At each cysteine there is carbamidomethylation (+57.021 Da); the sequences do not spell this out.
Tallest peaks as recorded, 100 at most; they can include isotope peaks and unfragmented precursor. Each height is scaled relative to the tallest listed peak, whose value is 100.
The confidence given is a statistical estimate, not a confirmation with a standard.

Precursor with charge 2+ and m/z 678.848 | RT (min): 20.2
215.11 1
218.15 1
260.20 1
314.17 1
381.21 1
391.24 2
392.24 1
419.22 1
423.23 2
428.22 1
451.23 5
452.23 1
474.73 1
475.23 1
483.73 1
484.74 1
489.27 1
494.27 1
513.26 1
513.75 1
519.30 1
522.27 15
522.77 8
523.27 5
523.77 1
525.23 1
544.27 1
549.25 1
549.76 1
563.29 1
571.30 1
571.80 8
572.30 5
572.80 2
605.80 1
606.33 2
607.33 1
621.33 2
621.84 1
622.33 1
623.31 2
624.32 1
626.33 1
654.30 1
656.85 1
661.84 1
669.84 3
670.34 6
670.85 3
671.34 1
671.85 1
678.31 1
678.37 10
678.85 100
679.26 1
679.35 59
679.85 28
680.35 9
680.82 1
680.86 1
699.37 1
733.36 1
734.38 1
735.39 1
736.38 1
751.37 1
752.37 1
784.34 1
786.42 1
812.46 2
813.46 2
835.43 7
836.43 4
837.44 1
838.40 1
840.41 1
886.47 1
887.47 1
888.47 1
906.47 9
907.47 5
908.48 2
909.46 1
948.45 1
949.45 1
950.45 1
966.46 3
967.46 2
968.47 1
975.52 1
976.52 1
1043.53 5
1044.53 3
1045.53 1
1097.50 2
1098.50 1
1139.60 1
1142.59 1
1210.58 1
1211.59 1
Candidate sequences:
1. DVVHATQAQM(ox)LK (99%)
Modified residues: oxidation on M10; Share of listed intensity explained: 84%; Bond coverage: 9 of 11; Precursor neutral mass: 1355.681 Da; Order not fixed by the main ion series: A8-M10
Assigned peaks: y(2)+ = 260.20; b(3)+ = 314.17; a(4)+ = 423.23; b(4)+ = 451.23; b(4)+ iso1 = 452.23; a(5)+ = 494.27; y(9)-H2O++ = 513.26; y(9)-NH3++ = 513.75; b(5)+ = 522.27; b(5)+ iso1 = 523.27; b(10)++ = 549.25; b(10)++ iso1 = 549.76; y(10)-NH3++ = 563.29; y(10)++ = 571.80; y(10)++ iso1 = 572.30; y(10)++ iso2 = 572.80; b(11)++ = 605.80; y(5)+ = 606.33; y(5)+ iso1 = 607.33; y(11)++ = 621.33; y(11)++ iso1 = 621.84; y(11)++ iso2 = 622.33; b(6)+ = 623.31; b(6)+ iso1 = 624.32; precursor-H2O++ = 669.84; precursor-NH3++ = 670.34; precursor-NH3++ iso1 = 670.85; precursor++ = 678.85; precursor++ iso1 = 679.35; precursor++ iso2 = 679.85; precursor++ iso3 = 680.35; b(7)-H2O+ = 733.36; b(7)+ = 751.37; b(7)+ iso1 = 752.37; y(7)+ = 835.43; y(7)+ iso1 = 836.43; y(7)+ iso2 = 837.44; y(8)+ = 906.47; y(8)+ iso1 = 907.47; y(8)+ iso2 = 908.48; y(9)+ = 1043.53; y(9)+ iso1 = 1044.53; y(9)+ iso2 = 1045.53; b(10)+ = 1097.50; b(10)+ iso1 = 1098.50; y(10)+ = 1142.59; b(11)+ = 1210.58; b(11)+ iso1 = 1211.59
Likely co-fragmented peptide: KGANVTQLYYAK (2+, m/z 678.37): y(3)+ = 381.21; y(4)+ = 544.27; b(7)+ = 699.37; b(8)+ = 812.46; y(7)+ = 886.47; b(9)+ = 975.52

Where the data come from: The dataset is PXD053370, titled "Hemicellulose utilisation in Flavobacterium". The sample derives from Flavobacterium sp. F52. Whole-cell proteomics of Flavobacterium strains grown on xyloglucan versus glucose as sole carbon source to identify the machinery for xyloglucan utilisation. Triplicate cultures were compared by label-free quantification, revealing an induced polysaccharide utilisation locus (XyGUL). The sample: material: whole cells; medium: minimal A medium with glucose. Enzyme used for proteolysis: trypsin. Recorded on Orbitrap Fusion.